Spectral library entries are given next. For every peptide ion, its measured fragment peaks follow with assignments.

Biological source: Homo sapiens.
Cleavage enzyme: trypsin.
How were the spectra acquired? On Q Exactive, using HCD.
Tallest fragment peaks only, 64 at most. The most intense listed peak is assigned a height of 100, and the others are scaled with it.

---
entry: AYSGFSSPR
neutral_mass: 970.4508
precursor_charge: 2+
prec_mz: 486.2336
MZ: [104.053, 115.087, 117.957, 120.081, 120.501, 130.066, 136.076, 136.087, 149.024, 159.093, 159.114, 166.050, 166.950, 173.129, 175.119, 181.140, 183.077, 183.151, 187.108, 200.103, 207.094, 207.113, 223.109, 235.109, 235.153, 251.104, 255.146, 268.213, 271.107, 272.173, 274.120, 312.643, 333.156, 358.423, 359.205, 361.151, 365.260, 392.159, 408.143, 420.191, 425.714, 441.716, 446.238, 494.303, 503.303, 569.317, 593.305, 609.329, 650.329, 683.357, 707.343, 719.344, 737.359, 747.341, 772.393, 784.401, 883.423]
y: [2, 2, 2, 13, 2, 5, 100, 3, 4, 10, 3, 5, 2, 3, 7, 7, 9, 2, 4, 10, 3, 77, 4, 23, 2, 4, 15, 2, 3, 6, 3, 2, 2, 2, 4, 3, 4, 2, 2, 3, 4, 3, 24, 7, 4, 10, 10, 7, 28, 4, 3, 6, 88, 7, 23, 4, 5]
ann: [null, null, null, "immonium F", null, null, "immonium Y", null, null, null, null, null, null, null, "y1", null, null, null, null, null, null, "a2", "internal YS-CO", "b2", null, "internal YS", "y2-NH3", null, null, "y2", null, null, null, null, "y3", "b4-H2O", null, null, null, null, null, "y8-H2O++", "y4", null, null, null, "y5", null, "y6", null, null, "y7-H2O", "y7", null, null, null, null]
Posterior probability: 99%

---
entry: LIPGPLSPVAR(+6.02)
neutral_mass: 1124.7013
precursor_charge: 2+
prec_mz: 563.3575
MZ: [101.071, 110.072, 120.081, 127.087, 136.076, 137.117, 141.102, 143.118, 155.082, 155.128, 181.139, 183.149, 185.165, 187.144, 199.181, 207.113, 211.145, 213.160, 214.120, 215.139, 227.175, 228.135, 235.108, 248.160, 252.135, 268.165, 298.175, 302.195, 304.127, 324.146, 337.223, 345.215, 348.192, 364.232, 365.219, 372.735, 373.237, 373.285, 392.743, 401.747, 434.243, 448.299, 450.275, 452.252, 493.261, 535.330, 542.360, 569.269, 646.373, 648.415, 657.384, 679.341, 745.467, 771.430, 772.435, 778.406, 783.484, 802.346, 802.490, 882.505, 899.542, 913.544, 914.517, 962.519]
y: [3, 7, 17, 10, 15, 6, 3, 3, 30, 4, 7, 16, 13, 4, 40, 10, 13, 7, 3, 5, 10, 4, 14, 4, 6, 5, 5, 6, 4, 5, 11, 3, 5, 7, 6, 3, 65, 3, 5, 8, 3, 33, 100, 6, 4, 58, 4, 4, 3, 19, 3, 11, 29, 3, 4, 7, 3, 3, 61, 3, 53, 3, 4, 3]
ann: [null, null, null, "internal PG-CO", null, null, null, null, "internal PG", null, "y1", "internal IP-CO", null, null, "a2", null, "internal IP", null, null, null, "b2", null, null, null, "internal PGP", "y5++", "internal PLS", null, null, null, null, null, null, "y7-H2O++", "internal IPGP", null, "y7++", null, "y8-H2O++", "y8++", null, "y4", "y9++", "internal PGPLS", null, "y5", null, null, null, "y6", null, null, "y7", null, null, null, null, null, "y8", null, "y9", null, null, null]
Posterior probability: 99%

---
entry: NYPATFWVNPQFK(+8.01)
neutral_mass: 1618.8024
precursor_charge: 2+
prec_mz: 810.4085
MZ: [115.087, 120.081, 136.076, 137.103, 137.116, 141.102, 146.060, 155.127, 159.092, 169.097, 188.071, 191.082, 199.144, 205.097, 221.128, 226.119, 233.092, 242.150, 249.124, 250.119, 252.134, 270.145, 278.114, 286.138, 302.195, 334.152, 340.162, 371.207, 373.188, 375.167, 385.209, 389.220, 399.203, 400.198, 417.213, 430.258, 435.204, 487.229, 509.296, 527.308, 532.276, 575.300, 585.285, 603.292, 623.337, 624.325, 641.350, 662.850, 671.855, 702.362, 718.374, 740.418, 798.389, 799.385, 816.404, 910.458, 926.499, 974.455, 1073.567, 1156.718, 1174.615, 1245.654, 1325.693, 1342.706]
y: [4, 12, 41, 4, 5, 23, 12, 8, 6, 35, 3, 6, 4, 3, 8, 15, 17, 3, 7, 100, 18, 28, 17, 6, 15, 4, 4, 5, 9, 11, 4, 7, 8, 4, 9, 4, 4, 3, 3, 63, 3, 6, 3, 9, 3, 7, 36, 11, 13, 8, 3, 29, 3, 3, 8, 13, 40, 8, 26, 4, 27, 14, 3, 34]
ann: [null, "immonium F", "immonium Y", null, "y1-H2O", "internal PA-CO", null, "y1", "immonium W", "internal PA", null, null, null, null, "internal TF-CO", "internal PQ", null, null, "internal TF", "a2", "internal PAT-H2O", "internal PAT", "b2", null, "y2", null, "internal NPQ", null, "internal PQF", "b3", null, null, null, "internal WVN", "internal PATF", "y3", "internal TFW", "internal NPQF", "y4-H2O", "y4", null, null, null, "internal PATFW", null, "y5-NH3", "y5", "y11-H2O++", "y11++", "internal PATFWV", null, "y6", null, null, null, null, "y7", null, "y8", null, "y9", "y10", null, "y11"]
Posterior probability: 99%

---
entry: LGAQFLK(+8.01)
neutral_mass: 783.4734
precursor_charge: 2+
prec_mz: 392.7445
MZ: [101.071, 104.053, 108.119, 120.081, 129.066, 129.102, 131.118, 137.104, 137.117, 143.118, 146.092, 149.024, 155.127, 159.113, 167.034, 169.134, 175.119, 181.139, 187.108, 196.144, 197.129, 207.113, 208.097, 212.103, 214.155, 217.137, 224.139, 225.124, 233.165, 239.114, 240.098, 242.150, 257.124, 270.156, 284.186, 301.188, 302.196, 325.187, 327.196, 352.198, 353.182, 370.209, 384.232, 389.219, 399.247, 415.281, 499.267, 500.254, 517.278, 523.331, 524.328, 525.329, 526.313, 535.296, 539.304, 543.339, 599.389, 636.356, 637.351, 653.385, 654.373, 670.406, 671.398, 698.338]
y: [13, 6, 4, 71, 6, 5, 78, 32, 47, 5, 4, 71, 65, 15, 9, 19, 10, 12, 4, 10, 9, 7, 13, 5, 17, 13, 13, 25, 17, 10, 18, 57, 14, 5, 10, 6, 85, 11, 16, 11, 39, 29, 5, 13, 5, 31, 6, 4, 7, 14, 4, 30, 54, 5, 26, 46, 12, 8, 7, 27, 100, 5, 56, 8]
ann: ["immonium Q", null, null, "immonium F", "internal GA", null, null, null, "y1-H2O", "a2", null, null, "y1", null, null, null, null, null, null, null, null, null, null, null, "a3", null, "b3-H2O", null, null, null, null, "b3", "internal GAQ", null, null, null, null, null, null, "b4-H2O", "b4-NH3", "b4", "parent-NH3++", "internal QFL", null, "y3", "b5-H2O", "b5-NH3", "b5", null, null, "y4-H2O", "y4-NH3", null, null, "y4", null, null, null, null, "y6-NH3", null, "y6", null]
Posterior probability: 98%